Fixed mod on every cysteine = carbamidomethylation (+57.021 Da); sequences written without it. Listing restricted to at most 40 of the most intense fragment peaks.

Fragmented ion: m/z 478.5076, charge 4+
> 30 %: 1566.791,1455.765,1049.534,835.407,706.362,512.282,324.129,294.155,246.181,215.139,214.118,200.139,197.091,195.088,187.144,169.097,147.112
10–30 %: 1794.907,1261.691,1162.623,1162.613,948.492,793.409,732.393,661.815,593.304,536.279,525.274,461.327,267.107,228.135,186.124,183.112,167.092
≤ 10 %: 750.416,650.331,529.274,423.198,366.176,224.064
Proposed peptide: VNLEGHVLTIEGHHEVK
Conf.: 0.99
Error: +0.1 ppm | Explained intensity: 82% | Cleavages seen: 11 of 16 | Protein: Stress-induced protein 1 (sip-1, Q20363) | Protein's organism: Caenorhabditis elegans | Precursor neutral mass: 1910.001 Da
Fragment ions:
mz,ion
147.11,y1
167.09,GH-28 internal
186.12,a2
187.14,LT-28 internal
195.09,GH internal
197.09,b2-17
200.14,NL-28 internal
214.12,b2
215.14,LT internal
228.14,NL internal
246.18,y2
267.11,HE internal
294.16,GHV internal
324.13,EGH internal
366.18,HEV internal
423.20,EGHV internal
512.28,y4
525.27,y9^2
650.33,b6
706.36,y6
835.41,y7
948.49,y8
1049.53,y9
1162.62,y10
1261.69,y11
1455.77,y13
1566.79,y14-18
1794.91,y16-17

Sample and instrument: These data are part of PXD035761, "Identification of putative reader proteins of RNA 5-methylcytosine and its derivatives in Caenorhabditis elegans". The sample was obtained from Caenorhabditis elegans. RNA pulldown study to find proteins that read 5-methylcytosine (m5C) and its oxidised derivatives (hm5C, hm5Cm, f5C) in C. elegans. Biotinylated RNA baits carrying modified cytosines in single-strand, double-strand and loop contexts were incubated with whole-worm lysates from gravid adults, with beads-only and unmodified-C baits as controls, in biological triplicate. The sample: material: whole worm lysate, RNA bait pulldown; time: gravid adult; medium: NGM plates with E. coli HB101. Protease: trypsin. Analysis was carried out on Q Exactive. The peak lists were processed by MaxQuant, which moves fragments of known charge to their 1+ m/z.